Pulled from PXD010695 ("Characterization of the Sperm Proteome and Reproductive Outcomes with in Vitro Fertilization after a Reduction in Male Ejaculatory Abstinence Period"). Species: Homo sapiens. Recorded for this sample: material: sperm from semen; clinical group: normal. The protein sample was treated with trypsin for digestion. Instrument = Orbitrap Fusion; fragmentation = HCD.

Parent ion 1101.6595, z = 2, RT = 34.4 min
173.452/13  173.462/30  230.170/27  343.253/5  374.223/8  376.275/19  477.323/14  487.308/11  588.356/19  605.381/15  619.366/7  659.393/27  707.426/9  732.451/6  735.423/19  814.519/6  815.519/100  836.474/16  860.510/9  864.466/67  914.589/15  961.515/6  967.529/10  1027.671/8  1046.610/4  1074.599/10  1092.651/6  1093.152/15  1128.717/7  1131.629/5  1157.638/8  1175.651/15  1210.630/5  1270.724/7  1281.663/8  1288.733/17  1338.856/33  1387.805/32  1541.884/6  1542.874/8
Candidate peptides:
  [TMT6plex]-GSLTFEPLTLVPIQTK[TMT6plex] (high, 99%)
Error: -1.5 ppm | Bond coverage: 13 of 15 | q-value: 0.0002 | Protein match: Xaa-Pro aminopeptidase 1 (XPNPEP1, Q9NQW7) | Protein positions: 555-570 | Observed mass: 2201.304 Da
Peak assignments:
173.452/13 [?]  173.462/30 [?]  230.170/27 [tag ion]  343.253/5 [?]  374.223/8 [b2+]  376.275/19 [y1+]  477.323/14 [y2+]  487.308/11 [b3+]  588.356/19 [b4+]  605.381/15 [y3+]  619.366/7 [?]  659.393/27 [?]  707.426/9 [a5+]  732.451/6 [?]  735.423/19 [b5+]  814.519/6 [?]  815.519/100 [y5+]  836.474/16 [a6+]  860.510/9 [?]  864.466/67 [b6+]  914.589/15 [y6+]  961.515/6 [b7+]  967.529/10 [?]  1027.671/8 [y7+]  1046.610/4 [a8+]  1074.599/10 [b8+]  1092.651/6 [precursor-H2O++]  1093.152/15 [precursor-NH3++]  1128.717/7 [y8+]  1131.629/5 [?]  1157.638/8 [b9-H2O+]  1175.651/15 [b9+]  1210.630/5 [?]  1270.724/7 [b10-H2O+]  1281.663/8 [?]  1288.733/17 [b10+]  1338.856/33 [y10+]  1387.805/32 [b11+]  1541.884/6 [?]  1542.874/8 [?]